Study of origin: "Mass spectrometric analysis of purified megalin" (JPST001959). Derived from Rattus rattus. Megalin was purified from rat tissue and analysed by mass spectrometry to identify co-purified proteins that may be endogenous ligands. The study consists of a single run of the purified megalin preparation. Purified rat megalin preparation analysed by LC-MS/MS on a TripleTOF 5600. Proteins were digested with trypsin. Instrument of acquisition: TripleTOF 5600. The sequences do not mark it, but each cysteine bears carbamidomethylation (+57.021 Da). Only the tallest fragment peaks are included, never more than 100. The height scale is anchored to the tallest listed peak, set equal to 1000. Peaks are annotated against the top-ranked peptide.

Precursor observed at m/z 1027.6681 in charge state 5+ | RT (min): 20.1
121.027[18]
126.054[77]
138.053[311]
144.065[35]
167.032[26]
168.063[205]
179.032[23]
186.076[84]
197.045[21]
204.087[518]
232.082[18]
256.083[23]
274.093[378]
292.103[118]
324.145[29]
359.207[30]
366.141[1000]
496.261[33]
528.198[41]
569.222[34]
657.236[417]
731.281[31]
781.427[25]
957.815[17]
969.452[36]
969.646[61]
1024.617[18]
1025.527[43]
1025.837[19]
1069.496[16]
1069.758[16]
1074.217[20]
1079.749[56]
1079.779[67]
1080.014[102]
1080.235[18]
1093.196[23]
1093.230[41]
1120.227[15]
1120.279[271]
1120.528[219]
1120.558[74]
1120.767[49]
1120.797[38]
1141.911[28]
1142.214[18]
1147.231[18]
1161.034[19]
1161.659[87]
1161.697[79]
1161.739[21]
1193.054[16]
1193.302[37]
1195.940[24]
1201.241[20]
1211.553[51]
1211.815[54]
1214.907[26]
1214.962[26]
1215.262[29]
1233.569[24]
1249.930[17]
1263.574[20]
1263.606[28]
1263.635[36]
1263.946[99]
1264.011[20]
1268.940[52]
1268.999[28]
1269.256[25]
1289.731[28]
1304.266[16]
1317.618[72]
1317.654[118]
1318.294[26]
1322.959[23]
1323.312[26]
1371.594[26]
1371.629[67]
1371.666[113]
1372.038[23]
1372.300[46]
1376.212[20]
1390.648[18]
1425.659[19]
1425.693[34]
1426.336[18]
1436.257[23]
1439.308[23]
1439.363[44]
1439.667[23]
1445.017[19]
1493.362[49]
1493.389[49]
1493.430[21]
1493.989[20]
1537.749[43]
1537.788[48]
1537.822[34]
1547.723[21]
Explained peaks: 359.207 -> y(3), 496.261 -> y(4), 781.427 -> y(7), 1161.659 -> y(11), 1289.731 -> y(12), 324.145 -> b(2), 138.053 -> ox HexNAc fragment, 144.065 -> ox HexNAc fragment, 168.063 -> ox HexNAc-2H2O, 186.076 -> ox HexNAc-H2O, 204.087 -> ox HexNAc, 274.093 -> ox NeuAc-H2O, 292.103 -> ox NeuAc, 366.141 -> ox HexHexNAc, 528.198 -> ox Hex2HexNAc, 657.236 -> ox HexHexNAcNeuAc, 957.815 -> Y0³⁺, 1093.196 -> Y2³⁺, 1147.231 -> Y3³⁺, 1201.241 -> Y4³⁺, 1537.749 -> Y1²⁺
Putative IDs:
* WHGGNQSVVMYSVHQPLGITAIHPSR plus an N-glycan near 2263 Da; its composition is open (90%)